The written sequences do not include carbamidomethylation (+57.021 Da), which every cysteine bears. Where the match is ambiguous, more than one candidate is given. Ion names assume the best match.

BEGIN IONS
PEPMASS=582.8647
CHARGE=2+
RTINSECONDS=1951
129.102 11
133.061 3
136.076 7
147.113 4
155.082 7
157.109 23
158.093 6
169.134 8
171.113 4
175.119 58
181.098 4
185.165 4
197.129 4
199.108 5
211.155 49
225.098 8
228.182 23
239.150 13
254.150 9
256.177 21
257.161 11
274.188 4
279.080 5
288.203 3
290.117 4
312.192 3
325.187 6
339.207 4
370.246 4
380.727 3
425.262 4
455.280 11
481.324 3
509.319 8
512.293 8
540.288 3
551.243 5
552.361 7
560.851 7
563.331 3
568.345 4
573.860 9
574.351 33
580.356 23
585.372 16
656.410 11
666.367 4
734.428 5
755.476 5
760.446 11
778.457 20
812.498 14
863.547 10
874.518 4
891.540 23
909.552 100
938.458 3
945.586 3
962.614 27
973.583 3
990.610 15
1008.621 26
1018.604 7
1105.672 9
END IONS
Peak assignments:
mz,ion
175.119,y1 +R
274.188,y2 +V
585.372,y5 +PTL
656.410,y6 +A
755.476,y7 +V
812.498,y8 +G
909.552,y9 +P
455.280,y9(2+)
1008.621,y10 +V
256.177,b2 +RV
509.319,b5 +PGV
580.356,b6 +A
339.207,b7(2+) +P
778.457,b8 +T
891.540,b9 +L
990.610,b10 +V
157.109,y1-H2O
158.093,y1-NH3
257.161,y2-NH3
370.246,y3-NH3
568.345,y5-NH3
239.150,b2-NH3
563.331,b6-NH3
760.446,b8-H2O
380.727,b8-H2O(2+)
874.518,b9-NH3
973.583,b10-NH3
228.182,a2
481.324,a5
552.361,a6
863.547,a9
962.614,a10
573.860,p-H2O(2+)
574.351,p-NH3(2+)
155.082,int. PG
169.134,int. VP-CO
171.113,int. VA
181.098,int. PT-H2O
197.129,int. VP
199.108,int. PT
254.150,int. VPG
312.192,int. PTL
325.187,int. PGVA
Best hit: RVPGVAPTLVR
Confidence: 0.99
Other possibilities: none in contention
Modified residues: none
Theoretical neutral mass: 1163.7139 Da
Error: +0.8 ppm
Matched intensity: 80%
Backbone bonds with an ion: 10 of 10
Order not shown by the fragments: none

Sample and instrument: Origin (species): Homo sapiens. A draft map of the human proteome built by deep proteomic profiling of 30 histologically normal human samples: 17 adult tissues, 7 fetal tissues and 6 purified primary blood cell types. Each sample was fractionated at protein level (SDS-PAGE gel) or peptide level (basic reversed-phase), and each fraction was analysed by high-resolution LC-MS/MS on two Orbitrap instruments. Digestion was done with trypsin. Method used for fragmentation: HCD.